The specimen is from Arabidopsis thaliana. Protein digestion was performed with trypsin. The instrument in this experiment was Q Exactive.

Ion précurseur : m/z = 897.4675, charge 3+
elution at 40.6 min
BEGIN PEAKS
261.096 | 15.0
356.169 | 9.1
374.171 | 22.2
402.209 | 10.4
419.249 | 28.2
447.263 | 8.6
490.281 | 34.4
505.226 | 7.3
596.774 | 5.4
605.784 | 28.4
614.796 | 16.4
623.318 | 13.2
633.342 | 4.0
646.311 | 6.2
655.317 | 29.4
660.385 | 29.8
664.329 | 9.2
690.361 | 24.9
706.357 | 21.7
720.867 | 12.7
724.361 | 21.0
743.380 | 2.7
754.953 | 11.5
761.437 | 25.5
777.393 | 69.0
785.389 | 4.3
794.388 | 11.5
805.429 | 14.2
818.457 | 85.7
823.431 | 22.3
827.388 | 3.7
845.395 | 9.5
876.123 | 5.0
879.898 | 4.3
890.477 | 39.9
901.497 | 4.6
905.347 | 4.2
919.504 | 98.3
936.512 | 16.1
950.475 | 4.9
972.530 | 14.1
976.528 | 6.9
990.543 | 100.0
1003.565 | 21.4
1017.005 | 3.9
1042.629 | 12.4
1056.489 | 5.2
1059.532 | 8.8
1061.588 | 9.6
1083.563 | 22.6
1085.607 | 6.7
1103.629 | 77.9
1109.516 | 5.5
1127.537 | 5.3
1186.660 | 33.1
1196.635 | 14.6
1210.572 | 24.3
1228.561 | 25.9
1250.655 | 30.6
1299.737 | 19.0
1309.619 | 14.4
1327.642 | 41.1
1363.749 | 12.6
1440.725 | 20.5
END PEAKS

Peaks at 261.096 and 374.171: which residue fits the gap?
The step is 113.075; leucine or isoleucine (L/I) has residue mass 113.084 and matches it.

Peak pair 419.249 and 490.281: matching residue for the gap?
Difference 71.032, in line with alanine (A) (residue mass 71.037).

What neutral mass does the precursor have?
The m/z less the proton mass (1.00728), all multiplied by 3, is 2689.381 Da.

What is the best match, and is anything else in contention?
EMLMPKDPNATVIM(ox)LATGTGIAPFR 99%

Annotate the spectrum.
b2 (261.10), b3-H2O (356.17), b3 (374.17), y3-NH3 (402.21), y3 (419.25), y4 (490.28), b4 (505.23), b11-H2O 2+ (605.78), b11 2+ (614.80), internal-PKDPNA (623.32), b12-H2O 2+ (655.32), y6 (660.39), b12 2+ (664.33), b13 2+ (720.87), y7 (761.44), b14-H2O 2+ (785.39), b14 2+ (794.39), y8 (818.46), b7-H2O (827.39), b7 (845.40), y9-H2O (901.50), y9 (919.50), y10-H2O (972.53), y10 (990.54), b9 (1056.49), y11-H2O (1085.61), y11 (1103.63), b10-H2O (1109.52), b10 (1127.54), y12-CH4SO (1186.66), b11-H2O (1210.57), b11 (1228.56), y12 (1250.66), b12-H2O (1309.62), b12 (1327.64), y13 (1363.75), b13 (1440.73)

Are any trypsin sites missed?
Total missed: 1 (after K6).

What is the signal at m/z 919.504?
m/z 919.504 is labelled y9, which refers to the last 9 residues (TGTGIAPFR), charge 1+.

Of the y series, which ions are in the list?
y3, y4, y6, y7, y8, y9, y10, y11, y12 and y13.